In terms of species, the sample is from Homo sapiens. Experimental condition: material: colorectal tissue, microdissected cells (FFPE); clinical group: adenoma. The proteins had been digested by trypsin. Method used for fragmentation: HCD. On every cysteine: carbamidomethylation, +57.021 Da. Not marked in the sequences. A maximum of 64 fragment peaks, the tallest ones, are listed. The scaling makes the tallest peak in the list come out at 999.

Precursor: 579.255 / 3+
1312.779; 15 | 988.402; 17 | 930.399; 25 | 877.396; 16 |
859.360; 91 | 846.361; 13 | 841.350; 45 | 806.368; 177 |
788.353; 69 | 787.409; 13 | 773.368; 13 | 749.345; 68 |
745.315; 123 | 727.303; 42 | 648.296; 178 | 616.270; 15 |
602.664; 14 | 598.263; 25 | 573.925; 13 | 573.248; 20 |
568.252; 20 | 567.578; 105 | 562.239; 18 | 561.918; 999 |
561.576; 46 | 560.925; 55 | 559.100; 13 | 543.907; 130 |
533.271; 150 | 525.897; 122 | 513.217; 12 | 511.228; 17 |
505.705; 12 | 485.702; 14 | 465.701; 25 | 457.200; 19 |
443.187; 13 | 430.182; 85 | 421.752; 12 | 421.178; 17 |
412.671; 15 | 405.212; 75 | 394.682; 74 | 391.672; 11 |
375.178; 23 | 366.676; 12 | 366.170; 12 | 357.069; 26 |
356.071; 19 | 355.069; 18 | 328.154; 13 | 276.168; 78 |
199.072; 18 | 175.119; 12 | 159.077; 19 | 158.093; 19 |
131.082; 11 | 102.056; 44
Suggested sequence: EGRGESENAGTN(+0.98)QETR, very likely
Calculated monoisotopic mass: 1734.7405 Da
Explained intensity: 46%
Measured neutral mass: 1734.743 Da
Identified fragments:
1312.779; 15 ? | 988.402; 17 ? | 930.399; 25 b9 | 877.396; 16 y8 |
859.360; 91 b8 | 846.361; 13 ? | 841.350; 45 b8-H2O | 806.368; 177 y7 |
788.353; 69 y7-H2O | 787.409; 13 ? | 773.368; 13 ? | 749.345; 68 y6 |
745.315; 123 b7 | 727.303; 42 b7-H2O | 648.296; 178 y5 | 616.270; 15 b6 |
602.664; 14 ? | 598.263; 25 b6-H2O | 573.925; 13 ? | 573.248; 20 precursor-H2O+++ |
568.252; 20 ? | 567.578; 105 ? | 562.239; 18 ? | 561.918; 999 ? |
561.576; 46 ? | 560.925; 55 ? | 559.100; 13 ? | 543.907; 130 ? |
533.271; 150 y4 | 525.897; 122 ? | 513.217; 12 ? | 511.228; 17 b5-H2O |
505.705; 12 ? | 485.702; 14 b10-NH3++ | 465.701; 25 b9++ | 457.200; 19 ? |
443.187; 13 ? | 430.182; 85 b8++ | 421.752; 12 ? | 421.178; 17 b8-H2O++ |
412.671; 15 ? | 405.212; 75 y3 | 394.682; 74 y7-H2O++ | 391.672; 11 ? |
375.178; 23 y6++ | 366.676; 12 ? | 366.170; 12 y6-H2O++ | 357.069; 26 ? |
356.071; 19 ? | 355.069; 18 ? | 328.154; 13 ? | 276.168; 78 y2 |
199.072; 18 ? | 175.119; 12 y1 | 159.077; 19 a2 | 158.093; 19 y1-NH3 |
131.082; 11 ? | 102.056; 44 a1